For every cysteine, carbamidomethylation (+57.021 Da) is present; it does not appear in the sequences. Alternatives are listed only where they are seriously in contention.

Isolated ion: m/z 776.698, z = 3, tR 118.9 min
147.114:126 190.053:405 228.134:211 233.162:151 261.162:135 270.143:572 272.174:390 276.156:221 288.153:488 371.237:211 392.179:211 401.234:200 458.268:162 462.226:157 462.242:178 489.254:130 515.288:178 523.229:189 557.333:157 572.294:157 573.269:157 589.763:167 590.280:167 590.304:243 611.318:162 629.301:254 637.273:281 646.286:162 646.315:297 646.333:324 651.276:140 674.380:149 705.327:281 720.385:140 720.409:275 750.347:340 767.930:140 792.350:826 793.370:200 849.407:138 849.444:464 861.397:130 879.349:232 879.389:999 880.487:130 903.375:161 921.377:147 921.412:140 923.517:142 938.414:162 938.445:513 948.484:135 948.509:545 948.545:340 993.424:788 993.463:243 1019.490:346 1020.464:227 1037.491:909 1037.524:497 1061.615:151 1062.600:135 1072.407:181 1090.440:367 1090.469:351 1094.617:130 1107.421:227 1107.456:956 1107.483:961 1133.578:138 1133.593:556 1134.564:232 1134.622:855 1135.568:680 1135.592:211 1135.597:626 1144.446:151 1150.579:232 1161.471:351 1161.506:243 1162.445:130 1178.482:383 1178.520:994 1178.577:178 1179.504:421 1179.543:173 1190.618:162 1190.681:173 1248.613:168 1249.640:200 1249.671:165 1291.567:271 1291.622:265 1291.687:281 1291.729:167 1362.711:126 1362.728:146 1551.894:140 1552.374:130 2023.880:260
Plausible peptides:
  SSILNMYEVIANNSSDQWEK - 99%
PTMs: none | Formula: C100H154N26O36S | Intensity explained: 39% | Cleavages seen: 16 of 19 | Taxon: Fasciola hepatica | Observed mass: 2327.072 Da | Order not shown by the fragments: S1-I3, Y7-E8
Fragment assignments:
mz,ion
879.389,y7+
1178.520,y10+
1107.483,y9+
1037.491,b9+
792.350,y6+
993.424,y8+
270.143,b3-H2O+
288.153,b3+
1090.440,y9-NH3+
1161.471,y10-NH3+
1019.490,b9-H2O+
646.315,b6+
705.327,y5+
1291.567,y11+
2023.880,y17-NH3+
629.301,b6-NH3+
590.304,y4+
1150.579,b10+
1020.464,b9-NH3+
276.156,y2+
401.234,b4+
462.242,y3+
515.288,b5+
589.763,y10++
938.414,b8+
572.294,y4-H2O+
573.269,y4-NH3+
921.412,b8-NH3+
147.114,y1+

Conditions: The biological material was derived from Fasciola hepatica. Experimental condition: material: extracellular vesicles from excretory-secretory products; time: adult stage, 5 h culture; extract: gravity flow dialysis isolation. Peptides were produced with trypsin as the protease.